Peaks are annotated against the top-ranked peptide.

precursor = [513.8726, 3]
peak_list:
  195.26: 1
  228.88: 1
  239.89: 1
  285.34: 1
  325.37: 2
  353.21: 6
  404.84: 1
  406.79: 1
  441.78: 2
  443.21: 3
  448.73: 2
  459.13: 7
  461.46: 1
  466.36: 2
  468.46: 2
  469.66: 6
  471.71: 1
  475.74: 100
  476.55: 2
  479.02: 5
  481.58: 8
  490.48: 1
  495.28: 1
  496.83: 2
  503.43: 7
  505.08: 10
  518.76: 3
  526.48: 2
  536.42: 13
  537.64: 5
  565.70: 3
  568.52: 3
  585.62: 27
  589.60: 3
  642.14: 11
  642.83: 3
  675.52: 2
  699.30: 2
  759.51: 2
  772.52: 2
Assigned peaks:
| m/z | ion |
|---|---|
| 585.62 | y10^2+ |
| 642.14 | y11^2+ +L |
| 448.73 | b8^2+ |
| 459.13 | y4-H3PO4 |
| 536.42 | y10-H3PO4^2+ |
| 353.21 | b3-H2O |
| 443.21 | b9-H3PO4^2+ |
| 481.58 | p-H3PO4^3+ |
Match: WALMS(+79.97)IGGSS(+79.97)DQK
Estimated confidence: tentative
Close rivals: WALMSIGGS(+79.97)S(+79.97)DQK, doubtful; WALMS(+79.97)IGGS(+79.97)SDQK, doubtful
Too few site-determining ions to place the modification firmly.
Protein match: Protein argonaute 7 (AGO7, Q9C793) | Protein positions: 577-589 | Protein's organism: Arabidopsis thaliana | Precursor neutral mass: 1538.596 Da

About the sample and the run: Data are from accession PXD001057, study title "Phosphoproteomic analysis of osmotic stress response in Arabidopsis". The sample derives from Arabidopsis thaliana. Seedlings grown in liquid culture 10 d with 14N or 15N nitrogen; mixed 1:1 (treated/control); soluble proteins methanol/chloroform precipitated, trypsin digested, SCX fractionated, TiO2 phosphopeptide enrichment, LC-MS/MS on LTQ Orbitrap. Conditions of this sample: strain: Columbia-0; genotype: wild type; time: 10 d growth, 5 min treatment; medium: modified Murashige and Skoog liquid medium with 1% sucrose; extract: soluble fraction, phosphopeptides enriched by TiO2; fraction: SCX fraction 8. The experiment used LTQ Orbitrap as its mass spectrometer. Fragment tolerance: 0.5 m/z.